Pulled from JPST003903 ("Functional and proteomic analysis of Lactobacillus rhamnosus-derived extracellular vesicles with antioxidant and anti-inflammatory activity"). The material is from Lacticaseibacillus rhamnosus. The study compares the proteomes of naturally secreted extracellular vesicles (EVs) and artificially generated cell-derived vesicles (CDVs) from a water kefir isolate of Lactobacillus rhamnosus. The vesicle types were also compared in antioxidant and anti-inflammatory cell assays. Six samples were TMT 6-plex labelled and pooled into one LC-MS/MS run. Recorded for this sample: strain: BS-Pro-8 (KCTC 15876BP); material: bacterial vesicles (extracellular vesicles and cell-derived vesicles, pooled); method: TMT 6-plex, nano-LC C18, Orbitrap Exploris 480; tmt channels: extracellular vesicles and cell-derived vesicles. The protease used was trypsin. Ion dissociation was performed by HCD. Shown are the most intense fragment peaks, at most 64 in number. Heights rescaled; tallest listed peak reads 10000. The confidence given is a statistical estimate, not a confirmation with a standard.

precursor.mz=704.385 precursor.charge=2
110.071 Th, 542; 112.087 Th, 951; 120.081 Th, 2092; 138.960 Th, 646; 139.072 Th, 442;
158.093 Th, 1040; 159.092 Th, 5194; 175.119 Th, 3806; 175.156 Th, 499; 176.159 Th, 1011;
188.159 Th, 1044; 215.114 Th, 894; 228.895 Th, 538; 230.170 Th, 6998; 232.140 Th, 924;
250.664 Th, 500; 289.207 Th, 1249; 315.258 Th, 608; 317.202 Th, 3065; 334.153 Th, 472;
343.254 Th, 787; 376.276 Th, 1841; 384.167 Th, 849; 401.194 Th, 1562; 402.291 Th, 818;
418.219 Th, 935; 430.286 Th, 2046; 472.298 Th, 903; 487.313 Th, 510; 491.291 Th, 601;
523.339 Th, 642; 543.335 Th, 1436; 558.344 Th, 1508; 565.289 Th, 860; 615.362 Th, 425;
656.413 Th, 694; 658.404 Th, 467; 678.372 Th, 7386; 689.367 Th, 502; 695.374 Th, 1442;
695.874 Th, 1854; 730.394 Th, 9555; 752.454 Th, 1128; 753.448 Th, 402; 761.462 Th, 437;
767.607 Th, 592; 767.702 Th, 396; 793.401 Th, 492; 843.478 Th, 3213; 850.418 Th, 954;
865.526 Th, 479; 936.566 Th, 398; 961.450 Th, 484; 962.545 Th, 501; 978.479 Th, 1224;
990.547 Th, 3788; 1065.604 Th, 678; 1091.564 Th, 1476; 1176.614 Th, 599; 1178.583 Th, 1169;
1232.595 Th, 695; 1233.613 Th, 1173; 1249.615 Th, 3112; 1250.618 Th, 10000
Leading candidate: (+229.16)-SLQGDIFWGR (99%)
PTMs: a TMT 6/10/11-plex tag on the N-terminus
Backbone bonds with an ion: 9 of 9
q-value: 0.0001
Observed mass: 1406.755 Da
Assignments:
110.071 Th, 542 ?; 112.087 Th, 951 imm. R-NH3; 120.081 Th, 2092 imm. F; 138.960 Th, 646 ?; 139.072 Th, 442 ?;
158.093 Th, 1040 y1-NH3; 159.092 Th, 5194 imm. W; 175.119 Th, 3806 y1; 175.156 Th, 499 ?; 176.159 Th, 1011 ?;
188.159 Th, 1044 ?; 215.114 Th, 894 y2-NH3; 228.895 Th, 538 ?; 230.170 Th, 6998 cleaved tag; 232.140 Th, 924 y2;
250.664 Th, 500 ?; 289.207 Th, 1249 a1; 315.258 Th, 608 ?; 317.202 Th, 3065 b1; 334.153 Th, 472 internal FW;
343.254 Th, 787 ?; 376.276 Th, 1841 ?; 384.167 Th, 849 ?; 401.194 Th, 1562 y3-NH3; 402.291 Th, 818 a2;
418.219 Th, 935 y3; 430.286 Th, 2046 b2; 472.298 Th, 903 ?; 487.313 Th, 510 ?; 491.291 Th, 601 ?;
523.339 Th, 642 ?; 543.335 Th, 1436 ?; 558.344 Th, 1508 b3; 565.289 Th, 860 y4; 615.362 Th, 425 b4;
656.413 Th, 694 ?; 658.404 Th, 467 ?; 678.372 Th, 7386 y5; 689.367 Th, 502 ?; 695.374 Th, 1442 p-H2O^2;
695.874 Th, 1854 p-NH3^2; 730.394 Th, 9555 b5; 752.454 Th, 1128 ?; 753.448 Th, 402 ?; 761.462 Th, 437 ?;
767.607 Th, 592 ?; 767.702 Th, 396 ?; 793.401 Th, 492 y6; 843.478 Th, 3213 b6; 850.418 Th, 954 y7;
865.526 Th, 479 ?; 936.566 Th, 398 ?; 961.450 Th, 484 y8-NH3; 962.545 Th, 501 a7; 978.479 Th, 1224 y8;
990.547 Th, 3788 b7; 1065.604 Th, 678 ?; 1091.564 Th, 1476 y9; 1176.614 Th, 599 b8; 1178.583 Th, 1169 ?;
1232.595 Th, 695 ?; 1233.613 Th, 1173 ?; 1249.615 Th, 3112 ?; 1250.618 Th, 10000 ?